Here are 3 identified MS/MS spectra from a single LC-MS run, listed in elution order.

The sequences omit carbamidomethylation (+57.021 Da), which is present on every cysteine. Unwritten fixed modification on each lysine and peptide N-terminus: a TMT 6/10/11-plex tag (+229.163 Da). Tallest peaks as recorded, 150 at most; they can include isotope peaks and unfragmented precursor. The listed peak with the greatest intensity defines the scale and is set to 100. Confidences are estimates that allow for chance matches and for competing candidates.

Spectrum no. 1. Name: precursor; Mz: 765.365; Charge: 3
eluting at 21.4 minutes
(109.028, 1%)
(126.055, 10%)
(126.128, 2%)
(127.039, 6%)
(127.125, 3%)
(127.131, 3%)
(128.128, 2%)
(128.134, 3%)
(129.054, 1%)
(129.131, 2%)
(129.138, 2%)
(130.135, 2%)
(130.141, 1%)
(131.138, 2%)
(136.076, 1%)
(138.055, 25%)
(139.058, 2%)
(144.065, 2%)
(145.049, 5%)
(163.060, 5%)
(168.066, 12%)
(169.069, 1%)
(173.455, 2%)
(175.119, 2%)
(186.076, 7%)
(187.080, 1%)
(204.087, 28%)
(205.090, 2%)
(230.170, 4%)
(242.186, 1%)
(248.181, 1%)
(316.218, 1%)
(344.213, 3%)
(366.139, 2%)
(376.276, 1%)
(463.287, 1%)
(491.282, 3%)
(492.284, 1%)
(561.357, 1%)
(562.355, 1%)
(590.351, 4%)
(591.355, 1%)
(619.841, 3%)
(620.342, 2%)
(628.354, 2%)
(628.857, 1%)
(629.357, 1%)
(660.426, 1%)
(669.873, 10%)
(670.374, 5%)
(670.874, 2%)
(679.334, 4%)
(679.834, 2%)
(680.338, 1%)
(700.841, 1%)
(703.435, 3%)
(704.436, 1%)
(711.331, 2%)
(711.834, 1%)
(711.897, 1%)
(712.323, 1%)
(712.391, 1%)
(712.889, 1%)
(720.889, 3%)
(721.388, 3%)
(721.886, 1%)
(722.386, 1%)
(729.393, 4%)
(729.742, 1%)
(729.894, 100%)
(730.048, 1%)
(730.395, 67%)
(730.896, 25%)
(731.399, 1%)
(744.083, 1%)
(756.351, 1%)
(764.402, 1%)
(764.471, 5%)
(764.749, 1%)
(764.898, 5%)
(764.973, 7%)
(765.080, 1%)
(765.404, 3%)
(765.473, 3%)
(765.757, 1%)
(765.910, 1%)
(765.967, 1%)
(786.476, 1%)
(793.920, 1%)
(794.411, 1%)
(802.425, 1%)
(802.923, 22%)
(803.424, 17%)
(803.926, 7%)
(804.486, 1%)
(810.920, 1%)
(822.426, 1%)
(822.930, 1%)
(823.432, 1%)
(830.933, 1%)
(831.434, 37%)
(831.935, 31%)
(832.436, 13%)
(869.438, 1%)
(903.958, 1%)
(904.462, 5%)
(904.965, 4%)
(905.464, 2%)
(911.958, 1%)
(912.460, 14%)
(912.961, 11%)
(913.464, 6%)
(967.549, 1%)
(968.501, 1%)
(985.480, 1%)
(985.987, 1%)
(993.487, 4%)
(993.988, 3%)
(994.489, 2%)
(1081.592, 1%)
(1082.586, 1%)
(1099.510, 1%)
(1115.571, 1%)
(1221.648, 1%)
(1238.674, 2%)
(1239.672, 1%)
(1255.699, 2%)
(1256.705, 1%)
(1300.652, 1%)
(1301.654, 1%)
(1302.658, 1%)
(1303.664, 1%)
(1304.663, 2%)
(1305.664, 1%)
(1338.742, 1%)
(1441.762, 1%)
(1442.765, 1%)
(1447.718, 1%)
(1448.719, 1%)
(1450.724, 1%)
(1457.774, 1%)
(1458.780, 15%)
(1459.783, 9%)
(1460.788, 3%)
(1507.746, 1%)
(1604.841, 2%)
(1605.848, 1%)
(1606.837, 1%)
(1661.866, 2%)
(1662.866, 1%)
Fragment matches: 175.119 y1 | 344.213 b1 | 491.282 b2 | 590.351 b3 | 703.435 b4 | 804.486 b5 | 138.055 ox HexNAc fragment | 144.065 ox HexNAc fragment | 168.066 ox HexNAc-2H2O | 186.076 ox HexNAc-H2O | 204.087 ox HexNAc | 366.139 ox HexHexNAc | 628.354 Y0 2+ | 729.894 Y1 2+ | 802.923 Y1+Fuc 2+ | 831.434 Y2 2+ | 904.462 Y2+Fuc 2+ | 912.460 Y3 2+ | 993.487 Y4 2+ | 1255.699 Y0 | 1458.780 Y1 | 1604.841 Y1+Fuc | 1661.866 Y2 | 230.170 cleaved tag | 126.128 reporter ion | 127.125 reporter ion | 127.131 reporter ion | 128.128 reporter ion | 128.134 reporter ion | 129.131 reporter ion | 129.138 reporter ion | 130.135 reporter ion | 130.141 reporter ion | 131.138 reporter ion | 139.058 ox HexNAc fragment M+1 | 169.069 ox HexNAc-2H2O M+1 | 187.080 ox HexNAc-H2O M+1 | 205.090 ox HexNAc M+1 | 492.284 b2 M+1 | 591.355 b3 M+1 | 628.857 Y0 2+ M+1 | 629.357 Y0 2+ M+2 | 704.436 b4 M+1 | 730.395 Y1 2+ M+1 | 730.896 Y1 2+ M+2 | 731.399 Y1 2+ M+3 | 803.424 Y1+Fuc 2+ M+1 | 803.926 Y1+Fuc 2+ M+2 | 831.935 Y2 2+ M+1 | 832.436 Y2 2+ M+2 | 904.965 Y2+Fuc 2+ M+1 | 905.464 Y2+Fuc 2+ M+2 | 912.961 Y3 2+ M+1 | 913.464 Y3 2+ M+2 | 993.988 Y4 2+ M+1 | 994.489 Y4 2+ M+2 | 1256.705 Y0 M+1 | 1459.783 Y1 M+1 | 1460.788 Y1 M+2 | 1605.848 Y1+Fuc M+1 | 1606.837 Y1+Fuc M+2 | 1662.866 Y2 M+1
Interpretation: NFVITYN(+1038.38)R (highly likely)
Monoisotopic mass: 2293.0675 Da
Matched intensity: 78%

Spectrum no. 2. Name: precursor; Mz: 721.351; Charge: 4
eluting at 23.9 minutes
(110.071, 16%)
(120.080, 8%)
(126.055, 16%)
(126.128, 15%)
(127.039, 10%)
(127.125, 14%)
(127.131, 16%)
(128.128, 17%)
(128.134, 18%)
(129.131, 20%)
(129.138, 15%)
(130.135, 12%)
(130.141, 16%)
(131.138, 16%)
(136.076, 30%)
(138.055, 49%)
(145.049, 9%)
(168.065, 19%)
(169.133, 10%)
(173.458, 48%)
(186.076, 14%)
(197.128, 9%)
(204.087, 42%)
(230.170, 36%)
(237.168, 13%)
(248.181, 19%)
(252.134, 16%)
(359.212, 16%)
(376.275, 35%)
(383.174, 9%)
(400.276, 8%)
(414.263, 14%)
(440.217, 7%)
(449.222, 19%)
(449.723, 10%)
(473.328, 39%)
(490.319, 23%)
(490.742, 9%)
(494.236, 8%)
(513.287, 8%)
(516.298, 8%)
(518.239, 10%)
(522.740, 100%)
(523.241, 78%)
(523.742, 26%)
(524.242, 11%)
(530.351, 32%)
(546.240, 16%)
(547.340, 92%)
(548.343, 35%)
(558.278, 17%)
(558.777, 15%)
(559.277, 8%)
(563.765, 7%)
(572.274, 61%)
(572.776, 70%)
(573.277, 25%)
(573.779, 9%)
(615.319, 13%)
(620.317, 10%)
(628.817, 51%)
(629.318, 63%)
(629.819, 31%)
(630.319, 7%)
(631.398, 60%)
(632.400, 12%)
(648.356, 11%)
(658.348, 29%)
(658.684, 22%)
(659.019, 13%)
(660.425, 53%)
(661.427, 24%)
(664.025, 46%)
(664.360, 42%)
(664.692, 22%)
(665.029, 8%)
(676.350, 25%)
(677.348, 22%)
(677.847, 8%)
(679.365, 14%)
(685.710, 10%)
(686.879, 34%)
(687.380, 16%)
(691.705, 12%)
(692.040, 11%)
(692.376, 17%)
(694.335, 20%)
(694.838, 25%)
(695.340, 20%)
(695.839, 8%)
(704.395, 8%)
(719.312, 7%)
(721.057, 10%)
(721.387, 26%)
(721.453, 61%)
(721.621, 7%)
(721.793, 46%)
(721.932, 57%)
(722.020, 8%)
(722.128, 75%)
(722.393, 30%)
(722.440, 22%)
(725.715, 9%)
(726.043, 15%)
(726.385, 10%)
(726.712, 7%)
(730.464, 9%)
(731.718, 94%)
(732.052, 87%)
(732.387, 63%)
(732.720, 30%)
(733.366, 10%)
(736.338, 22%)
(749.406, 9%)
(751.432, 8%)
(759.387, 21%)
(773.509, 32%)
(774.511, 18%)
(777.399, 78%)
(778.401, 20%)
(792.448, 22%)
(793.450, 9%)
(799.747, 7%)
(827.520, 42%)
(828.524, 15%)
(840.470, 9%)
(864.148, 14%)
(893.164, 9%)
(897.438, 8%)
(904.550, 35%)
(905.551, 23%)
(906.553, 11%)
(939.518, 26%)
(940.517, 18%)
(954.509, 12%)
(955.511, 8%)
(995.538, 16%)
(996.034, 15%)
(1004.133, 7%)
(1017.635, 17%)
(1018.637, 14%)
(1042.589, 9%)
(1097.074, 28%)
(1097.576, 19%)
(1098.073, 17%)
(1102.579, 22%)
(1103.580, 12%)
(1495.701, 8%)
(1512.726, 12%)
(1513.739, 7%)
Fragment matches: 376.275 y1 | 490.319 y2 | 751.432 y4 | 516.298 b3 | 679.365 b4 | 792.448 b5 | 939.518 b6 | 1102.579 b7 | 620.317 b8 2+ | 138.055 ox HexNAc fragment | 168.065 ox HexNAc-2H2O | 186.076 ox HexNAc-H2O | 204.087 ox HexNAc | 664.025 Y0 3+ | 731.718 Y1 3+ | 995.538 Y0 2+ | 1097.074 Y1 2+ | 110.071 immonium H | 120.080 immonium F | 136.076 immonium Y | 230.170 cleaved tag | 126.128 reporter ion | 127.125 reporter ion | 127.131 reporter ion | 128.128 reporter ion | 128.134 reporter ion | 129.131 reporter ion | 129.138 reporter ion | 130.135 reporter ion | 130.141 reporter ion | 131.138 reporter ion | 664.360 Y0 3+ M+1 | 664.692 Y0 3+ M+2 | 665.029 Y0 3+ M+3 | 732.052 Y1 3+ M+1 | 732.387 Y1 3+ M+2 | 732.720 Y1 3+ M+3 | 793.450 b5 M+1 | 940.517 b6 M+1 | 996.034 Y0 2+ M+1 | 1097.576 Y1 2+ M+1 | 1098.073 Y1 2+ M+2 | 1103.580 b7 M+1
Interpretation: SQAYIFYHNFN(+892.32)K (highly likely)
Monoisotopic mass: 2881.3686 Da
Matched intensity: 31%

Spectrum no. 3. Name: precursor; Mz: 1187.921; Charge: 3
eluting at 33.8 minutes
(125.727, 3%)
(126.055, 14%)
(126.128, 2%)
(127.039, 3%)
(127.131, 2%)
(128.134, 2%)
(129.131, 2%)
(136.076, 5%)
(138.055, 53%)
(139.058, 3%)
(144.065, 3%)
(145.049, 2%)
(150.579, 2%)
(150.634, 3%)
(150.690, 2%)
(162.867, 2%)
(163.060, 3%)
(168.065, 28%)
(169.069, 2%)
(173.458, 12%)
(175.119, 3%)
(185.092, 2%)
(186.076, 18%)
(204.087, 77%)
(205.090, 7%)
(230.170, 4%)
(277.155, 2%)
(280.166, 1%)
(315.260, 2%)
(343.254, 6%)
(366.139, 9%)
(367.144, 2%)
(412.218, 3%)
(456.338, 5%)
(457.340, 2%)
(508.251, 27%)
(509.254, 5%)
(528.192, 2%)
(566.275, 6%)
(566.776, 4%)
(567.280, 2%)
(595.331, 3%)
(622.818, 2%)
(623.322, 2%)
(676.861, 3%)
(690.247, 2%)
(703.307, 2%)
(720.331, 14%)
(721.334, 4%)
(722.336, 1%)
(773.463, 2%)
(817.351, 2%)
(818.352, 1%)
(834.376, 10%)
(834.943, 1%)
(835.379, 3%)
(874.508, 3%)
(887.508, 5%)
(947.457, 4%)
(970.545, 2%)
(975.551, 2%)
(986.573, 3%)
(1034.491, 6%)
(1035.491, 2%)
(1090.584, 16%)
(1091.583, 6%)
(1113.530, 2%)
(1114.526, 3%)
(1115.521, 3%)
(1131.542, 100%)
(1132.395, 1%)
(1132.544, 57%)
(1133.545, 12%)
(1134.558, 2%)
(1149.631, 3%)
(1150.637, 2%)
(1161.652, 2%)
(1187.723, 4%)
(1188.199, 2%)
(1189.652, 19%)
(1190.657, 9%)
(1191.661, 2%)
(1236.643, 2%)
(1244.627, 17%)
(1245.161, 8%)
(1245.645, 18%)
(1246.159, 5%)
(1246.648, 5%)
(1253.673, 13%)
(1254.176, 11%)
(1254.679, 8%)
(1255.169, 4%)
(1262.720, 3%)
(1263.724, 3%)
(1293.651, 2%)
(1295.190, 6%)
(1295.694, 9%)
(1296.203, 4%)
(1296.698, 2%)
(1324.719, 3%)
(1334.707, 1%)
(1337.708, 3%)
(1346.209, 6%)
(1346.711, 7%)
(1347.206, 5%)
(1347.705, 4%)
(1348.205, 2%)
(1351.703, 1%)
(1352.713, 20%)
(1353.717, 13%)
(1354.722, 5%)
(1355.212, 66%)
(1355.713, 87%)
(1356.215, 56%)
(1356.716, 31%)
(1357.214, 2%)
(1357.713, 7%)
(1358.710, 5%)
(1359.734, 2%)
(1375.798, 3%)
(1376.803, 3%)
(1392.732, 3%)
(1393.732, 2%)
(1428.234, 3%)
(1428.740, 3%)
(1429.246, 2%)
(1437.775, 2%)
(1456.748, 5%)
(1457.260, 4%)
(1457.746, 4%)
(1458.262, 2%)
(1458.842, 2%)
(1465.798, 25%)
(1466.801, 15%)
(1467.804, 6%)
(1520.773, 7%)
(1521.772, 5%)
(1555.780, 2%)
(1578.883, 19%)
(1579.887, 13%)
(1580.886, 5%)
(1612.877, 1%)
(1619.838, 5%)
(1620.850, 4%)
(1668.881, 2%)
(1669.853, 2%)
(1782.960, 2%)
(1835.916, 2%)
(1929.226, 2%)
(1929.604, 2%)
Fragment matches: 175.119 y1 | 508.251 y4 | 720.331 y6 | 834.376 y7 | 947.457 y8 | 1034.491 y9 | 1131.542 y10 | 566.275 y10 2+ | 1244.627 y11 | 622.818 y11 2+ | 1520.773 y13 | 1619.838 y14 | 1835.916 y16 | 343.254 b1 | 456.338 b2 | 887.508 b6 | 986.573 b7 | 1149.631 b8 | 1262.720 b9 | 1375.798 b10 | 703.307 y6-NH3 | 817.351 y7-NH3 | 1113.530 y10-H2O | 1114.526 y10-NH3 | 315.260 a1 | 138.055 ox HexNAc fragment | 144.065 ox HexNAc fragment | 168.065 ox HexNAc-2H2O | 186.076 ox HexNAc-H2O | 204.087 ox HexNAc | 366.139 ox HexHexNAc | 528.192 ox Hex2HexNAc | 1253.673 Y0 2+ | 1355.212 Y1 2+ | 1456.748 Y2 2+ | 185.092 PS internal | 277.155 YL internal | 412.218 PSLN internal | 136.076 immonium Y | 230.170 cleaved tag | 126.128 reporter ion | 127.131 reporter ion | 128.134 reporter ion | 129.131 reporter ion | 139.058 ox HexNAc fragment M+1 | 169.069 ox HexNAc-2H2O M+1 | 205.090 ox HexNAc M+1 | 367.144 ox HexHexNAc M+1 | 457.340 b2 M+1 | 509.254 y4 M+1 | 566.776 y10 2+ M+1 | 567.280 y10 2+ M+2 | 623.322 y11 2+ M+1 | 721.334 y6 M+1 | 722.336 y6 M+2 | 818.352 y7-NH3 M+1 | 835.379 y7 M+1 | 1035.491 y9 M+1 | 1115.521 y10-NH3 M+1 | 1132.544 y10 M+1 | 1133.545 y10 M+2 | 1134.558 y10 M+3 | 1150.637 b8 M+1 | 1254.176 Y0 2+ M+1 | 1254.679 Y0 2+ M+2 | 1263.724 b9 M+1 | 1355.713 Y1 2+ M+1 | 1356.215 Y1 2+ M+2 | 1356.716 Y1 2+ M+3 | 1376.803 b10 M+1 | 1457.260 Y2 2+ M+1 | 1521.772 y13 M+1 | 1620.850 y14 M+1
Interpretation: LLNTTDVYLLPSLNPDGFER with an N-glycan of about 1054 Da, composition not settled, taking the precursor as the M+1 isotope peak (highly likely)

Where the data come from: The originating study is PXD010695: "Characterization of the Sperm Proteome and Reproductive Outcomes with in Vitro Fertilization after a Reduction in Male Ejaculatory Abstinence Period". Sample origin: Homo sapiens. Sample conditions: material: sperm from semen; clinical group: normal. Digestion was done with trypsin. Instrument and fragmentation method: Orbitrap Fusion, HCD.